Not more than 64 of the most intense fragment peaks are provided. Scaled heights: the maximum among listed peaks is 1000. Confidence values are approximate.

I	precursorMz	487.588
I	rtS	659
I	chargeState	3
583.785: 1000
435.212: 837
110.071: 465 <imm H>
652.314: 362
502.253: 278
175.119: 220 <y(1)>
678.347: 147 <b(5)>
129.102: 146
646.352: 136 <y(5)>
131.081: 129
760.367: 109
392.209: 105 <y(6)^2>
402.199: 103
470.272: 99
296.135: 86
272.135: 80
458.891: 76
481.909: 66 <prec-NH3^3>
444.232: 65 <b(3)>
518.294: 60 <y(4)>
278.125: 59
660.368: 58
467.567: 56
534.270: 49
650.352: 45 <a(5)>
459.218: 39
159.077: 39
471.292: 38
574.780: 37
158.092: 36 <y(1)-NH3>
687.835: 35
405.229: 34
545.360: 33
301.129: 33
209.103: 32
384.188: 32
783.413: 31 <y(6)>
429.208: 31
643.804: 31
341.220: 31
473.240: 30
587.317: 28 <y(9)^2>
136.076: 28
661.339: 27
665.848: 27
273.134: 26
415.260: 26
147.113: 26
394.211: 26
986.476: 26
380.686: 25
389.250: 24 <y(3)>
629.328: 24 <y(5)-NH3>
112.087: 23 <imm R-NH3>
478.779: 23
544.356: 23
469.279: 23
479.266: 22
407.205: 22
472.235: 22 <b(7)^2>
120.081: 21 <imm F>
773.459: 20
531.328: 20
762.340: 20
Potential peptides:
#1 (+26)-NFRPHHQETIR | likely, 80%
Precursor neutral mass: 1459.742 Da

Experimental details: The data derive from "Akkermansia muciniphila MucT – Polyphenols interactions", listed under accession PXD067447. The sample was prepared from Akkermansia muciniphila ATCC BAA-835. The peptides come from proteins digested with trypsin. Fragment spectra were generated by HCD and measured on Orbitrap Exploris 480.